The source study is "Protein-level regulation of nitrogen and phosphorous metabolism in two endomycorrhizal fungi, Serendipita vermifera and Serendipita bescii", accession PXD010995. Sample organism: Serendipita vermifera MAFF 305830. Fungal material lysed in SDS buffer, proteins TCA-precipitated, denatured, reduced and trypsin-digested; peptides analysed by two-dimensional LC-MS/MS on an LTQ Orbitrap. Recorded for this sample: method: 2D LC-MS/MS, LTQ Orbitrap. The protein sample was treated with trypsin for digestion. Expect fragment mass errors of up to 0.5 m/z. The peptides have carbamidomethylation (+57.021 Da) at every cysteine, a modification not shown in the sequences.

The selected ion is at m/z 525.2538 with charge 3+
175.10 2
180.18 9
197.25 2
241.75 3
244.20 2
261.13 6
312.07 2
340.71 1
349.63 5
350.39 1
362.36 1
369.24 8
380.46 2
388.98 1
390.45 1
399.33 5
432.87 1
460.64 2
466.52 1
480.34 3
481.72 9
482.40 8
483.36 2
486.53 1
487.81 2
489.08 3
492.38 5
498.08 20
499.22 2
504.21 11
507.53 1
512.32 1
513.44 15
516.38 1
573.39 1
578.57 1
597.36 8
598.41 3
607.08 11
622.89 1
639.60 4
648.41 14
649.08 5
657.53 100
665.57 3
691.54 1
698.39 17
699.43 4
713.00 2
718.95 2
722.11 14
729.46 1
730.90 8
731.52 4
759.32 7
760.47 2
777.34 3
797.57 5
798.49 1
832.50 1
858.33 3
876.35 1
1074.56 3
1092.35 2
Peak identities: y1 = 175.10; y4^2+ = 241.75; b2 = 261.13; y6^2+ = 349.63; y3 = 369.24; y7^2+ = 399.33; b9-H2O^2+ = 480.34; y13-H2O^3+ = 481.72; y4 = 482.40; y4 M+1 = 483.36; y8^2+ = 492.38; y5 = 597.36; y5 M+1 = 598.41; y11^2+ = 607.08; y12-H2O^2+ = 648.41; y12^2+ = 657.53; y6 = 698.39; y6 M+1 = 699.43; y13-H2O^2+ = 722.11; y13^2+ = 730.90; b7-H2O = 759.32; b7-H2O M+1 = 760.47; b7 = 777.34; y7 = 797.57; y7 M+1 = 798.49; b8-H2O = 858.33; b10-H2O = 1074.56
Best match: LM(+15.99)TGDGWVTDLGHR
P(correct): 99%
Other contenders: nothing close
Elemental formula: C67H104N20O22S
Theoretical neutral mass: 1572.7355 Da
Explained intensity: 69%
Bond coverage: 10 of 13
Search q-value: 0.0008
From protein: Glycoside hydrolase family 128 protein (M408DRAFT_326147, A0A0C3BPP9)
Location: 348-361
Neutral mass: 1572.740 Da